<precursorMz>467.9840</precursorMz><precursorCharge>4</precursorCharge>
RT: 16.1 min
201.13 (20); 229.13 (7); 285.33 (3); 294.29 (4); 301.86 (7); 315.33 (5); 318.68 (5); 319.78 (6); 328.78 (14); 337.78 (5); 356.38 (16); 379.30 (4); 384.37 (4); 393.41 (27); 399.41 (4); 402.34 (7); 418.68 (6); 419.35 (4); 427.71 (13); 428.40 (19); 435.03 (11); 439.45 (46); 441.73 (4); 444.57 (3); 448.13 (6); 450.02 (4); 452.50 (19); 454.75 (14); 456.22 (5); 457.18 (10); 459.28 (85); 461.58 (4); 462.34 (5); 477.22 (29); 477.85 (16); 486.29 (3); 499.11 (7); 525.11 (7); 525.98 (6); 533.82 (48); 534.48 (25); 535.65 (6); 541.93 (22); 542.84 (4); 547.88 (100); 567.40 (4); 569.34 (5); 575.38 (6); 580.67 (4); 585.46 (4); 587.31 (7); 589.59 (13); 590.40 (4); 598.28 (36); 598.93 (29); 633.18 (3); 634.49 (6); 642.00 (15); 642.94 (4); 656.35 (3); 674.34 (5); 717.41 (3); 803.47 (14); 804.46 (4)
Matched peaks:
717.41	y6
427.71	y7^2+ +H
477.22	y8^2+ +V
533.82	y9^2+ +I
356.38	y9^3+
598.28	y10^2+ +E
642.00	y11^2+ +S
547.88	y14^3+ +KET
229.13	b2 +DL
486.29	b4 +KE
587.31	b5 +T
674.34	b6 +S
803.47	b7 +E
656.35	b6-H2O
201.13	a2
804.46	b7 M+1
Likeliest peptide: DLKETSEIVHN(deam)GNHFK - good, 90% or DLKETSEIVHNGN(deam)HFK - speculative, 5%
Too few site-determining ions to place the modification firmly.
Elemental formula: C81H125N23O28 | Monoisotopic mass: 1867.9064 Da | Precursor mass error: +0.2 ppm | Cleavages seen: 8 of 15 | Precursor neutral mass: 1867.907 Da

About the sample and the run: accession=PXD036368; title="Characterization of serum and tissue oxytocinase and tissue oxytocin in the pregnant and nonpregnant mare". The sample is from Equus caballus. The enzyme used for digestion was trypsin. The peptides were measured on Orbitrap Fusion. Fragment m/z values are accurate only to about 0.5.